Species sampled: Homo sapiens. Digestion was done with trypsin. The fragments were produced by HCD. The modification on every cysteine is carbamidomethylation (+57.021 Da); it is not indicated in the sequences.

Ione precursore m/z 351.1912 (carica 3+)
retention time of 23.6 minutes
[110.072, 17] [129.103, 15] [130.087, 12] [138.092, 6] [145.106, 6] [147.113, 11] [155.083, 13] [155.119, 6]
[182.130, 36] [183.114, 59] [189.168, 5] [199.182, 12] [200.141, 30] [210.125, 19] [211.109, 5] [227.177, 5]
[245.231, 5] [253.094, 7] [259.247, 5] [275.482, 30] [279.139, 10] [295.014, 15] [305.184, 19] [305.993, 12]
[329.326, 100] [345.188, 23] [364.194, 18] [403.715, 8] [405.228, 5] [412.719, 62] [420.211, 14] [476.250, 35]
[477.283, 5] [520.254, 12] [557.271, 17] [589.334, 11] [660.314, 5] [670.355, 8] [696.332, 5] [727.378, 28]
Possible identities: {"QVPGLHN(deam)GTK": "confident"}
Chemical formula: C45H74N14O15; Calculated mass: 1050.5458 Da; Precursor error: +5.7 ppm; From protein: Protein kinase C-binding protein NELL2 (NELL2, Q99435); Species: Homo sapiens; Precursor neutral mass: 1050.552 Da
Annotated peaks:
ion	m/z
y8++	412.719
y8+++	275.482
a2	200.141
y7	727.378
p-H2O+++	345.188
y3	305.184
b2-H2O	210.125
y7++	364.194
imm H	110.072
y5	557.271
y1-H2O	129.103
y4	420.211
PG internal	155.083
PGLHN(deam) internal	520.254
y1-NH3	130.087
y1	147.113
y5++	279.139
y6	670.355
y8-H2O++	403.715
HN(deam) internal	253.094
b5-H2O	477.283
b2-NH3	211.109
PGLH internal	405.228